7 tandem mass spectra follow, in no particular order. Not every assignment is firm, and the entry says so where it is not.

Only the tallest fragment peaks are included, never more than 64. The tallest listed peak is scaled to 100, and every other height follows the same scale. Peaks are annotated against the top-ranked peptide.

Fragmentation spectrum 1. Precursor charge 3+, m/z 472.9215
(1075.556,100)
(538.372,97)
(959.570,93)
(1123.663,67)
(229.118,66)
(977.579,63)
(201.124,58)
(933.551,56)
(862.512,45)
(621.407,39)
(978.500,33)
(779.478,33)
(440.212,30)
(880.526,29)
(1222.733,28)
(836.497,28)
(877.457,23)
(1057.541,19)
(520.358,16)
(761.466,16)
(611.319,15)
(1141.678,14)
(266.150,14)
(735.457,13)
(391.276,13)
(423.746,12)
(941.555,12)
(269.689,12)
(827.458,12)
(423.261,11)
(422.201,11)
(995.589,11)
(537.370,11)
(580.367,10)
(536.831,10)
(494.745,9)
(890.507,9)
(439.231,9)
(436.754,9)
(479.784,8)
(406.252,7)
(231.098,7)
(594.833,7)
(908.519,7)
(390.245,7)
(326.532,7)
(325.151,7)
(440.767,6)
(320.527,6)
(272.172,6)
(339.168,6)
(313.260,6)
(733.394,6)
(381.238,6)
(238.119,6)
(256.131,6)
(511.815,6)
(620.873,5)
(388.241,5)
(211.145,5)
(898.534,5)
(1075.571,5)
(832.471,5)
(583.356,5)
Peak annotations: 201.124 [a2] | 211.145 [IP internal] | 229.118 [b2] | 238.119 [PTG-H2O internal] | 256.131 [PTG internal] | 269.689 [y4++] | 313.260 [y2] | 388.241 [PQR[+6.0201] internal] | 390.245 [y7-H3PO4++] | 439.231 [y7++] | 440.767 [y8-H3PO4++] | 520.358 [y4-H2O] | 538.372 [y4] | 621.407 [y5-H3PO4] | 779.478 [y7-H3PO4] | 877.457 [y7] | 880.526 [y8-H3PO4] | 977.579 [y9-H3PO4] | 978.500 [y8] | 1057.541 [y9-H2O] | 1075.556 [y9]
Sequences that fit:
1. LDIPTGTT[+79.9663]PQR[+6.0201]K[+4.0251] - good
Chemical formula: C51[13C]6H96[2H]4N17O22P; Calculated mass: 1415.7419 Da; Protein's organism: Homo sapiens; Order taken from the database: L1-D2, G6-T8, P9-Q10, R11-K12

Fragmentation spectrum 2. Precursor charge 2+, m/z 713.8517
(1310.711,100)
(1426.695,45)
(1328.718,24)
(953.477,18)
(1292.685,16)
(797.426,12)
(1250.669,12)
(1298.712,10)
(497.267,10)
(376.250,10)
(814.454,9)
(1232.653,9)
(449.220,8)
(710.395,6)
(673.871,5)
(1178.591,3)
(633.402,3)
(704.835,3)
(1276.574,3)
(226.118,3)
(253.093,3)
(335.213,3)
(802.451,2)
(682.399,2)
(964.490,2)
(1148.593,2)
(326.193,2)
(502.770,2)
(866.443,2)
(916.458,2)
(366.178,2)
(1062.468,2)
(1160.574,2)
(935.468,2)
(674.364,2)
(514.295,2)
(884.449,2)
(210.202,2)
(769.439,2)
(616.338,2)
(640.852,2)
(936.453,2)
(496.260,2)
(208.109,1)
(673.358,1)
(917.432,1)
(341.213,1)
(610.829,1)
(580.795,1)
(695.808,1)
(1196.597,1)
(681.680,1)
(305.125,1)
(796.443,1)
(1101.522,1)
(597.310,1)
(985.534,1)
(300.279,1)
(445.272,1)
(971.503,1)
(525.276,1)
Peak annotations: 326.193 [b2] | 376.250 [y3] | 445.272 [y4-H3PO4] | 597.310 [b5] | 682.399 [a6] | 710.395 [b6] | 769.439 [a7] | 797.426 [b7] | 866.443 [b8-H2O] | 884.449 [b8] | 917.432 [y8] | 953.477 [b9-H3PO4] | 1101.522 [y10] | 1178.591 [b11-H3PO4] | 1276.574 [b11] | 1426.695 [prec]
Sequences that fit:
1. R[+6.0201]YPSSISSS[+79.9663]PQK[+4.0251] - firm
Chemical formula: C51[13C]6H90[2H]4N17O23P; Calculated mass: 1425.6898 Da; Protein's organism: Homo sapiens; Order taken from the database: R1-Y2, P3-S4, P10-Q11

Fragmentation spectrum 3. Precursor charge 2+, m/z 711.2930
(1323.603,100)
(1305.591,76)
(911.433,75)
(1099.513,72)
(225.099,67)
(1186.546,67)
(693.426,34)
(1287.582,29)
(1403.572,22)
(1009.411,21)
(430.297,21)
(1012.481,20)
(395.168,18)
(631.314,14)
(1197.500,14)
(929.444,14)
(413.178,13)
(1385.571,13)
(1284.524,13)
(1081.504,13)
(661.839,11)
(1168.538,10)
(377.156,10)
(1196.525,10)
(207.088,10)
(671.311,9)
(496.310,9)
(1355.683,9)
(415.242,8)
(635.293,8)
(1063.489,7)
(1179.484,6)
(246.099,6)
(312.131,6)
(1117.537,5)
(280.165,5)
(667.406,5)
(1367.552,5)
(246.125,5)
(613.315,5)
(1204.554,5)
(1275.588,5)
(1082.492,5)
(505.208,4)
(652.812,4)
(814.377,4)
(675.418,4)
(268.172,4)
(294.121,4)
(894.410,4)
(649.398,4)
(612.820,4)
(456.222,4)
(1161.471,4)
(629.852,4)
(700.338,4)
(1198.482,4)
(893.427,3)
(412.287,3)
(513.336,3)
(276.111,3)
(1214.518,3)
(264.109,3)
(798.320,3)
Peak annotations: 207.088 [b2-H2O] | 225.099 [b2] | 268.172 [y2] | 294.121 [b3-H2O] | 312.131 [b3] | 395.168 [b4-H2O] | 413.178 [b4] | 415.242 [y3] | 456.222 [y8-H3PO4++] | 505.208 [y8++] | 631.314 [y5] | 700.338 [y6-H3PO4] | 798.320 [y6] | 814.377 [y7-H3PO4] | 911.433 [y8-H3PO4] | 1009.411 [y8] | 1012.481 [y9-H3PO4] | 1099.513 [y10-H3PO4] | 1179.484 [y10-H2O] | 1186.546 [y11-H3PO4] | 1197.500 [y10] | 1284.524 [y11]
Sequences that fit:
1. HSSTPNS[+79.9663]SEFSR[+6.0201] - good
2. HSSTPNSS[+79.9663]EFSR[+6.0201] - speculative
Chemical formula: C48[13C]6H83N18O25P; Calculated mass: 1420.5716 Da; Protein's organism: Homo sapiens; Order taken from the database: P5-N6, S8-E9, S11-R12

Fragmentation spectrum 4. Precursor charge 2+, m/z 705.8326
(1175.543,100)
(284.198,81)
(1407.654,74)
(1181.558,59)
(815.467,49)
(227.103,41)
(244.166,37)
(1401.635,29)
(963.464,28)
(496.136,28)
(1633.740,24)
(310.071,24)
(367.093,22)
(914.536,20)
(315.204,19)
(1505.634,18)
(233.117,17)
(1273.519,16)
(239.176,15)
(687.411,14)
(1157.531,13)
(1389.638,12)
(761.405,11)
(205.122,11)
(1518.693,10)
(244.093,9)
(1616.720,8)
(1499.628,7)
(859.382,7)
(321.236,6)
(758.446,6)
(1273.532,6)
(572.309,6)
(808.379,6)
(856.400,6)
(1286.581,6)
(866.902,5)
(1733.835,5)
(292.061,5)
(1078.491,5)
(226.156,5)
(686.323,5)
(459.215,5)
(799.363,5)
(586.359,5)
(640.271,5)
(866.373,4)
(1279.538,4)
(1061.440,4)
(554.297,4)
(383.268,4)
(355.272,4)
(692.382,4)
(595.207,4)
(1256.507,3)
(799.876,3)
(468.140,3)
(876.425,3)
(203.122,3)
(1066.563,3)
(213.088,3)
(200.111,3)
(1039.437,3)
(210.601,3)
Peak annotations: 244.166 [y2] | 292.061 [b3-H2O] | 310.071 [b3] | 367.093 [b4] | 468.140 [b5] | 758.446 [y8] | 1061.440 [b12-H2O]
Sequences that fit:
1. AS[+79.9663]AGTPSLSAGVSPK selected as M+1 - speculative

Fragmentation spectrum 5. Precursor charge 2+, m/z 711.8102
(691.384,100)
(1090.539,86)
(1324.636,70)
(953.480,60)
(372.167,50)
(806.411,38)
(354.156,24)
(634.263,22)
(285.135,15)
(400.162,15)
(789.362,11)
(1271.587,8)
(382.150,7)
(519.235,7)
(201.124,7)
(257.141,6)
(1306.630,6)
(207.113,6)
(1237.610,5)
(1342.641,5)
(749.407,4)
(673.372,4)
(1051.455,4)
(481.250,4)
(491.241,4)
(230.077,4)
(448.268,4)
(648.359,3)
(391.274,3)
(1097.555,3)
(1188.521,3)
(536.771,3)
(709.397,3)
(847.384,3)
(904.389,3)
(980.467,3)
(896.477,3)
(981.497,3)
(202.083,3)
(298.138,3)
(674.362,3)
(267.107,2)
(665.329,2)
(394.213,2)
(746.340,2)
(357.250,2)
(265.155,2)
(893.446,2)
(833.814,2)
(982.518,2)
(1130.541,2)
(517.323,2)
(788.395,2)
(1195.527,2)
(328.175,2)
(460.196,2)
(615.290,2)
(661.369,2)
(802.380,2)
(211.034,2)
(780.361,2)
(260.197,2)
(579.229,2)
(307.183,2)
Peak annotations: 201.124 [LS internal] | 207.113 [a2] | 257.141 [FH-CO internal] | 285.135 [FH internal] | 307.183 [y3-H3PO4] | 354.156 [b3-H2O] | 372.167 [b3] | 394.213 [y4-H3PO4] | 400.162 [HFD internal] | 481.250 [y5-H3PO4] | 491.241 [a4] | 519.235 [b4] | 579.229 [y5] | 634.263 [b5] | 691.384 [y7-H3PO4] | 789.362 [y7] | 806.411 [y8-H3PO4] | 904.389 [y8] | 953.480 [y9-H3PO4] | 1051.455 [y9] | 1090.539 [y10-H3PO4] | 1188.521 [y10] | 1237.610 [y11-H3PO4]
Sequences that fit:
1. SFHFDPLSSGS[+79.9663]R[+6.0201] - tentative
2. SFHFDPLSS[+79.9663]GSR[+6.0201] - speculative
3. SFHFDPLS[+79.9663]SGSR[+6.0201] - speculative
Protein's organism: Homo sapiens

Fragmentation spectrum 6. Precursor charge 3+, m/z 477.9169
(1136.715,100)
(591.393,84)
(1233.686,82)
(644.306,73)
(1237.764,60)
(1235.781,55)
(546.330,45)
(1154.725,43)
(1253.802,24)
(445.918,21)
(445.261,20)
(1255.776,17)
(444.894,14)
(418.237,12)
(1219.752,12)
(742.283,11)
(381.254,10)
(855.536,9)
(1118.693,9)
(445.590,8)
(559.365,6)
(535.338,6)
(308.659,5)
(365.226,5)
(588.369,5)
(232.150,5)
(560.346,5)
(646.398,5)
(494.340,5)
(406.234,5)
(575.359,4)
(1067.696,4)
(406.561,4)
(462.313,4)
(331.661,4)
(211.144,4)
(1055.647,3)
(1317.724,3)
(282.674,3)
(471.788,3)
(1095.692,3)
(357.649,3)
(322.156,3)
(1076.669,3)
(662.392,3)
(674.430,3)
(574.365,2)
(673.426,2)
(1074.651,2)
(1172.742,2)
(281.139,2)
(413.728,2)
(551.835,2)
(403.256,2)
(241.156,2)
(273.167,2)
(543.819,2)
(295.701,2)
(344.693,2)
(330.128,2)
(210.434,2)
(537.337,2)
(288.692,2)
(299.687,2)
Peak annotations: 232.150 [b2-H3PO4] | 330.128 [b2] | 344.693 [b5-H3PO4++] | 445.261 [prec-H3PO4+++] | 445.590 [prec-H3PO4+++ iso1] | 462.313 [y4] | 559.365 [y5] | 646.398 [y6]
Sequences that fit:
1. R[+6.0201]S[+79.9663]LT[+79.9663]R[+6.0201]SPPAIR[+6.0201] - fair

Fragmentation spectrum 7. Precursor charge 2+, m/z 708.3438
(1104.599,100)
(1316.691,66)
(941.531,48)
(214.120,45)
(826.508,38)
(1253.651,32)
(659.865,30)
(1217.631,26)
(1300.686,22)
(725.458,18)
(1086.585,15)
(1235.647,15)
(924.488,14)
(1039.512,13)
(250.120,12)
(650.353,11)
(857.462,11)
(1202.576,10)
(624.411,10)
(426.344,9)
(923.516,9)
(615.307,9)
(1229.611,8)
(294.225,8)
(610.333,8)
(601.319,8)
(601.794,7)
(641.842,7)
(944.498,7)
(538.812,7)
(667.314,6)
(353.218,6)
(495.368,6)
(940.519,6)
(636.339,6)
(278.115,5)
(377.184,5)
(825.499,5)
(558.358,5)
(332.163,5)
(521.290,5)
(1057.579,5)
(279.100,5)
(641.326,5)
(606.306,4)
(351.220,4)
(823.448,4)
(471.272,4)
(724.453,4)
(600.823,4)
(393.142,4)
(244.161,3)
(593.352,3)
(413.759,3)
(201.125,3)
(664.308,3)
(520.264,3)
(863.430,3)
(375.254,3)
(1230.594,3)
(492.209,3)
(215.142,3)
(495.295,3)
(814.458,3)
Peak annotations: 214.120 [b2] | 250.120 [NY-CO internal] | 278.115 [NY internal] | 279.100 [YD internal] | 294.225 [y2] | 377.184 [b3] | 393.142 [NYD internal] | 413.759 [y7-H3PO4++] | 426.344 [y3] | 471.272 [y8-H3PO4++] | 492.209 [b4] | 495.368 [y4-H3PO4] | 520.264 [y8++] | 593.352 [y4] | 601.794 [y9++] | 624.411 [y5-H3PO4] | 725.458 [y6-H3PO4] | 823.448 [y6] | 826.508 [y7-H3PO4] | 924.488 [y7] | 941.531 [y8-H3PO4] | 1039.512 [y8] | 1104.599 [y9-H3PO4] | 1202.576 [y9]
Sequences that fit:
1. VNYDTTES[+79.9663]K[+4.0251]LR[+6.0201] - firm
Chemical formula: C50[13C]6H89[2H]4N16O24P; Calculated mass: 1414.6739 Da; Protein's organism: Homo sapiens; Order taken from the database: V1-N2, T6-E7, L10-R11

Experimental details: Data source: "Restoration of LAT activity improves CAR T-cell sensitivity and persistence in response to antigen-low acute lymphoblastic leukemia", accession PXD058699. Origin (species): Homo sapiens. Proteolytic enzyme: trypsin. Spectrometer: Q Exactive HF-X. Multiply charged fragments may be listed at their singly charged m/z, since the data were charge-deconvoluted.